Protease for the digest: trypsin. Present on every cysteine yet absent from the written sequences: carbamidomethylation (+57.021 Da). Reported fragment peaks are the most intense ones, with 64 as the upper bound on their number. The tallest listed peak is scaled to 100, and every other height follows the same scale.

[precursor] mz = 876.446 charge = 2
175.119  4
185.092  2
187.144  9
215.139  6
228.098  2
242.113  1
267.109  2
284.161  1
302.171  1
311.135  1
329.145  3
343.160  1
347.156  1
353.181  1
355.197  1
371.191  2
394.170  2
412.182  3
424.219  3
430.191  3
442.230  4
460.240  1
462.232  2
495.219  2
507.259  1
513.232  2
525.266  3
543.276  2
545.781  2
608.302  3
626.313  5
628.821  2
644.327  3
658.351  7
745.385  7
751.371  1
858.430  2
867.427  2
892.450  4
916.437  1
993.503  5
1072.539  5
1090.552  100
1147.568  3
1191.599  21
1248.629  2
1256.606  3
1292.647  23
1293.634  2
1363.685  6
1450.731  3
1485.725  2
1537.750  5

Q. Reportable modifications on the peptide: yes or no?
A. The answer is no.

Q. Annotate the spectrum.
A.
y1 175.119
int. SP 185.092
a2 187.144
b2 215.139
b3-18 284.161
b3 302.171
int. SSAT 347.156
int. SPVA 355.197
b4-18 371.191
b5-18 442.230
b5 460.240
y4 462.232
b6-18 543.276
y10(2+) 545.781
b7-18 644.327
y6 658.351
y7 745.385
y8 892.450
y9 993.503
y10-18 1072.539
y10 1090.552
b12 1191.599
y12 1292.647
y13 1363.685
y15 1537.750

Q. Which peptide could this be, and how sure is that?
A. TLSSATTPTFSPVATDR (prob. 0.99)

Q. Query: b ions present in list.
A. b2, b3, b5 and b12.

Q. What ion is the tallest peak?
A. Ion: y10. m/z: 1090.552. Corresponds to the last 10 residues (PTFSPVATDR), charge 1+.

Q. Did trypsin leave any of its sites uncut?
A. Count: 0.

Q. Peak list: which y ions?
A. y1, y4, y6, y7, y8, y9, y10, y12, y13 and y15.